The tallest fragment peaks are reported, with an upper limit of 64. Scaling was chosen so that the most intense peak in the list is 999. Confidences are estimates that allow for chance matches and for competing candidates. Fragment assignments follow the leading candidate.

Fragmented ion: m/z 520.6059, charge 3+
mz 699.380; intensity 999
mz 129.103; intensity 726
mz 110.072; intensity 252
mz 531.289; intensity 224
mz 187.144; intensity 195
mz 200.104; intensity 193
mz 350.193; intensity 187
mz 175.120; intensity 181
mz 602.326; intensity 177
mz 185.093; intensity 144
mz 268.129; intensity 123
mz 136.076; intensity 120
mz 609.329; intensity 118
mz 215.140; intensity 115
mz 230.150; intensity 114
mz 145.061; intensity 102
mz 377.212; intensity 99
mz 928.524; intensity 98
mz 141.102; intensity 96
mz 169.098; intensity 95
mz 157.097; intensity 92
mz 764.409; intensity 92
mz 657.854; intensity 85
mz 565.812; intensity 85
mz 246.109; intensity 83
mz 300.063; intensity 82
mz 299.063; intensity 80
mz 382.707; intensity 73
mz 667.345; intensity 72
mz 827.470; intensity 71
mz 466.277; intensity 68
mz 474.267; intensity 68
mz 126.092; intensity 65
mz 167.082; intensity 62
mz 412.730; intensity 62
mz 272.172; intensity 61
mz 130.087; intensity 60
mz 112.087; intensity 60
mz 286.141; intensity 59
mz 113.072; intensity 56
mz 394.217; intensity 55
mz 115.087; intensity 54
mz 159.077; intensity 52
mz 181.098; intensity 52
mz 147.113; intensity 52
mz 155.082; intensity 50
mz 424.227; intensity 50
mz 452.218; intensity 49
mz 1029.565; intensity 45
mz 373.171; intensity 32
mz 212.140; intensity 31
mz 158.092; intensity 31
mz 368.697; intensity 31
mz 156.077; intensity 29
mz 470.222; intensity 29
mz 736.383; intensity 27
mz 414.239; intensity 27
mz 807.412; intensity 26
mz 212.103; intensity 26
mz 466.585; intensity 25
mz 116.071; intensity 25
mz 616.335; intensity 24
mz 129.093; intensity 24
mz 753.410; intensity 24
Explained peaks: [(112.087, "imm R-NH3"), (141.102, "int(PA-CO)"), (145.061, "b2"), (155.082, "int(GP)"), (157.097, "int(PS-CO)"), (158.092, "y1-NH3"), (159.077, "int(GT)"), (167.082, "int(PS-H2O)"), (169.098, "int(PA)"), (175.120, "y1"), (185.093, "int(PS)"), (212.140, "int(TK-H2O)"), (230.150, "int(TK)"), (246.109, "b3"), (268.129, "int(TPS-H2O)"), (286.141, "int(TPS)"), (350.193, "y7(2+)"), (377.212, "y3"), (414.239, "y8(2+)"), (474.267, "y4"), (531.289, "y5"), (565.812, "y11(2+)"), (602.326, "y6"), (609.329, "y12(2+)"), (616.335, "int(PSTTTK)"), (657.854, "y13(2+)"), (699.380, "y7"), (827.470, "y8"), (928.524, "y9"), (1029.565, "y10")]
Ranked matches:
1) SGTPSTTTKPAGPTTR 0.99
Calculated monoisotopic mass: 1558.7951 Da; Matched intensity: 55%; Cleavages seen: 13 of 15; Source protein: Dynactin, 150 kDa isoform (ro-3, Q01397); Species: Neurospora crassa; Observed mass: 1558.796 Da; Order not fixed by the main ion series: S1-G2

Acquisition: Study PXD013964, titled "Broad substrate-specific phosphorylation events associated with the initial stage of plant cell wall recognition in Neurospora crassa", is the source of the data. The sample originates from Neurospora crassa. Experimental condition: strain: FGSC 2489; genotype: wild type; medium: Vogel's salts, pre-grown on 2% sucrose; treatment: D-galacturonic acid + L-rhamnose; dose: 1 mM each; time: 2 minute. The proteins had been digested by trypsin. The spectra were recorded on Q Exactive.